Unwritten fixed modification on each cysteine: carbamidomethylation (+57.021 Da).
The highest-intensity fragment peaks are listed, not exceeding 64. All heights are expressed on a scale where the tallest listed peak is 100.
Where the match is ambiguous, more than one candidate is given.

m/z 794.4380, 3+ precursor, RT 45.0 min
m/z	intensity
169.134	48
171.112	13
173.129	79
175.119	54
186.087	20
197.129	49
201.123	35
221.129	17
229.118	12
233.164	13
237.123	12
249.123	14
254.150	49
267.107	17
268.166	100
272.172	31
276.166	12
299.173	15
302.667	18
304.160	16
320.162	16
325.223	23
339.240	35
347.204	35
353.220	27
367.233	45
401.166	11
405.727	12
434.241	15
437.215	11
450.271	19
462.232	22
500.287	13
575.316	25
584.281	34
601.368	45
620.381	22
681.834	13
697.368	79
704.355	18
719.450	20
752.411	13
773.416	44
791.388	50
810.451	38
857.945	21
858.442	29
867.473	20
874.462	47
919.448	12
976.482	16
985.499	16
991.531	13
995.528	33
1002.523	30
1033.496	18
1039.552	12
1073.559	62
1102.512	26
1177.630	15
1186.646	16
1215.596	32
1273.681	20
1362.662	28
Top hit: HEVAFILGQLSIAQTGDALIER
Chance of being right: 0.90
Precursor error: +7.2 ppm
Cleavages seen: 16 of 21
Source protein: Deoxyhypusine hydroxylase (A0A068Y6U4)
Protein's organism: Echinococcus multilocularis
Measured neutral mass: 2380.292 Da
Stretches of unproven order: H1-E2, V3-A4, G16-D17, A18-I20
Fragment ions:
  175.12 y1
  304.16 y2
  601.37 y5
  773.42 y7
  874.46 y8
  1002.52 y9
  1073.56 y10
  1186.65 y11
  1273.68 y12
  267.11 b2
  437.22 b4
  584.28 b5
  697.37 b6
  810.45 b7
  405.73 b7(2+)
  867.47 b8
  434.24 b8(2+)
  995.53 b9
  985.50 y9-NH3
  1177.63 b11-H2O
  299.17 int LGQ

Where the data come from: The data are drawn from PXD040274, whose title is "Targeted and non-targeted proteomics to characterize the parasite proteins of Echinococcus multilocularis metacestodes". The sample is from Echinococcus multilocularis. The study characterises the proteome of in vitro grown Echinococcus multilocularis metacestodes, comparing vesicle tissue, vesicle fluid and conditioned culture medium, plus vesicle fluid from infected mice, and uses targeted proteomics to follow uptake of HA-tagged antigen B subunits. Experimental condition: material: metacestode vesicle tissue; method: nanoLC C18, Q Exactive, data-dependent label-free. The proteins underwent trypsin digestion. Fragmentation: HCD.